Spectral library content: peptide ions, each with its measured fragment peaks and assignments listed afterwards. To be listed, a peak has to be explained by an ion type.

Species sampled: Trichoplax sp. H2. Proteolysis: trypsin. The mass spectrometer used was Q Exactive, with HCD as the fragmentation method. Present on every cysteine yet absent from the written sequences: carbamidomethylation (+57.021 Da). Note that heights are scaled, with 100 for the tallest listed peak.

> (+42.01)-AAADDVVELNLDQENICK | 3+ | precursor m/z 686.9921
{185.09, 100} b2
{307.14, 65} y2
{906.40, 49} y7
{373.13, 39} int. DQE
{973.47, 32} y17 2+
{147.11, 31} y1
{1246.60, 21} y10
{330.13, 20} int. DDV
{1019.48, 20} y8
{534.27, 19} y4
{302.10, 18} int. ADD
{486.18, 16} b5
{258.11, 16} int. AAD
{256.13, 14} b3
{228.13, 14} a3
{420.23, 11} y3
{157.10, 11} a2
Chance of being right: 0.99